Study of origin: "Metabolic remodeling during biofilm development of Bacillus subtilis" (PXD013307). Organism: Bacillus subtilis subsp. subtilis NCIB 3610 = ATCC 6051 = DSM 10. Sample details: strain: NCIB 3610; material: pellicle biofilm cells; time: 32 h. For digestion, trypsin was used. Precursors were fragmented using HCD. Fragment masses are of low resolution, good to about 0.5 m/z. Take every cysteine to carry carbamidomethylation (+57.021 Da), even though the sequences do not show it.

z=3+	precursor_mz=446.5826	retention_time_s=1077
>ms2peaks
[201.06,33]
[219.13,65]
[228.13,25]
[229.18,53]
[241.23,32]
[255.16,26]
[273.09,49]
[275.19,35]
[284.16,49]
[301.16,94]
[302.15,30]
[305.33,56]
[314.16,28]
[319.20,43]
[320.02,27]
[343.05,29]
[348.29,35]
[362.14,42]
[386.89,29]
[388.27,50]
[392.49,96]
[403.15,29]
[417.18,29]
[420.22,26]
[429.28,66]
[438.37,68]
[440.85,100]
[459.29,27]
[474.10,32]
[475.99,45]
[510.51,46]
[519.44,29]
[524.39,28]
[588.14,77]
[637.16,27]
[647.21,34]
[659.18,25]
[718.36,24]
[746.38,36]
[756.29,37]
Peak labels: 301.16 = b(2) | 588.14 = y(10)++ | 429.28 = b(3) | 388.27 = y(3) | 273.09 = a(2) | 475.99 = b(8)++ | 319.20 = b(5)++ | 275.19 = y(2) | 519.44 = y(9)++ | 637.16 = b(5) | 459.29 = y(4) | 420.22 = y(7)++
Top candidate: YHQAHIEALKK (very high, 99%)
Mods: none
Bonds covered: 8 of 10
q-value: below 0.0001
Protein: Uncharacterized protein YkkA (ykkA, P49854)
Location: 154-164
Organism: Bacillus subtilis
Order taken from the database: I6-E7